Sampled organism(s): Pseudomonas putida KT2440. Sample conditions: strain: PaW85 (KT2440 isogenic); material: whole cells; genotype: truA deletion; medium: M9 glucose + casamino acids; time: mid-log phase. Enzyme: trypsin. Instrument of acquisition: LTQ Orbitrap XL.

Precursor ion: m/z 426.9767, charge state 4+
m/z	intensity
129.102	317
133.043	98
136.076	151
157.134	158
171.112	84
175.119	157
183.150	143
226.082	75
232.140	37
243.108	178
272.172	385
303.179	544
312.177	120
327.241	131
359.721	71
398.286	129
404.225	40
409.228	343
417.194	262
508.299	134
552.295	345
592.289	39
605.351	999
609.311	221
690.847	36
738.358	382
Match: KVVEEC(cam)NQLPVHPR
How sure: 0.50
Not ruled out: KVVEEC(cam)NQIPVHPR (0.50)
The I/L forms fit the peaks equally well.
Ions assigned, taking the likeliest candidate: y1 at 175.119 | y2 at 272.172 | y3 at 409.228 | y4 at 508.299 | y5 at 605.351 | y5²⁺ at 303.179 | y6²⁺ at 359.721 | b3 at 327.241 | int NQ at 243.108 | immonium C(cam) at 133.043